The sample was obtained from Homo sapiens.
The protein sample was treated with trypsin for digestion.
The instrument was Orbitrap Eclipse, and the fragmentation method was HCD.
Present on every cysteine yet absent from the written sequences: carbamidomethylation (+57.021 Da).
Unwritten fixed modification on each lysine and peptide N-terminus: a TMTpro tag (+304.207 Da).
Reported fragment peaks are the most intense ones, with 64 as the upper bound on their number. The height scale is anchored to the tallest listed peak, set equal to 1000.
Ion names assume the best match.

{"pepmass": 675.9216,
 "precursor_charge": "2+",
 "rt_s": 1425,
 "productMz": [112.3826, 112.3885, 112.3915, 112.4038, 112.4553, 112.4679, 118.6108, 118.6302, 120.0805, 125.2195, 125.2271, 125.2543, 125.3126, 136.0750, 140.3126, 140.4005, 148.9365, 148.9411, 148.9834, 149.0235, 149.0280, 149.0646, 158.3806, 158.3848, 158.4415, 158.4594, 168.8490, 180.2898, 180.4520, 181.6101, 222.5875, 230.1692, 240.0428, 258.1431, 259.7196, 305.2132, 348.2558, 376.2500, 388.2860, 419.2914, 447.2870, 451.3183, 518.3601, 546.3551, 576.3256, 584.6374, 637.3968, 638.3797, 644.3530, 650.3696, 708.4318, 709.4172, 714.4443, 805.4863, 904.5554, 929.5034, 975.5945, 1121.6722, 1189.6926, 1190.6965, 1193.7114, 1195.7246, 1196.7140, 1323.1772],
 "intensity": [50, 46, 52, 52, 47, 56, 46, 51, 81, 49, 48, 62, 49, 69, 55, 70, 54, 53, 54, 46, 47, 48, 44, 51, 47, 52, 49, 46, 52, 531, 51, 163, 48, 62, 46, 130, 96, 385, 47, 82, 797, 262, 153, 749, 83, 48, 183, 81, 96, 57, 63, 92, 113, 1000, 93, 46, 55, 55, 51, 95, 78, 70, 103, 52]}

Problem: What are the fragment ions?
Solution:
451.3183 y1 +K
637.3968 y2 +W
708.4318 y3 +A
805.4863 y4 +P
904.5554 y5 +V
975.5945 y6 +A
376.2500 b1 +A
447.2870 b2 +A
546.3551 b3 +V
714.4443 b5 +PA
348.2558 a1
419.2914 a2
518.3601 a3
305.2132 tag ion

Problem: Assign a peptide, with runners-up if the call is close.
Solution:
- AAVPAWK: confident

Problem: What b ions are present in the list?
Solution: b1, b2, b3 and b5.

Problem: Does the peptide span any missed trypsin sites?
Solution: No missed sites.